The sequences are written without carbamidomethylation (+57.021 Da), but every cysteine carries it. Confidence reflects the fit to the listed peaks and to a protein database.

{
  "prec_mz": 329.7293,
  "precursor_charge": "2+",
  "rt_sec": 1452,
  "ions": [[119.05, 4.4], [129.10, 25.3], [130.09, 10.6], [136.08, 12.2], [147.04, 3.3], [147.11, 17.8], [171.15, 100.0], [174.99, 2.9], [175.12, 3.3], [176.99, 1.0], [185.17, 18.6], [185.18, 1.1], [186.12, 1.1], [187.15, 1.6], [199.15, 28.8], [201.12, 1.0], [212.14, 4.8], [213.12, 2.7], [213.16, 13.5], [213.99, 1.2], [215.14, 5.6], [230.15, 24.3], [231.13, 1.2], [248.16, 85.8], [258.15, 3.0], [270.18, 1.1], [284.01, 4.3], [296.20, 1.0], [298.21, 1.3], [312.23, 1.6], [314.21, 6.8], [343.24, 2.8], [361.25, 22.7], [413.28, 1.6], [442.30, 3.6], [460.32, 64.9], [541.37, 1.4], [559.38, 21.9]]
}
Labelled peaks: y1 147.11 | y2 248.16 | y3 361.25 | y4 460.32 | y5 559.38 | b2 199.15 | b3 298.21 | y1-H2O 129.10 | y1-NH3 130.09 | y2-H2O 230.15 | y2-NH3 231.13 | y3-H2O 343.24 | y4-H2O 442.30 | y5-H2O 541.37 | a2 171.15 | internal VI-CO 185.17 | internal IT-CO 187.15 | internal VI 213.16 | internal IT 215.14 | internal VIT-H2O 296.20 | internal VVI 312.23 | internal VIT 314.21 | internal VVIT 413.28
Proposed sequence: VVVITK
Confidence: 50%
Lower-ranked matches: VVVLTK (50%)
I/L variants: identical fragment masses.
Measured neutral mass: 657.444 Da

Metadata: Sample source (organism): Homo sapiens. Peptides were generated by digestion with trypsin. Ion dissociation was performed by HCD.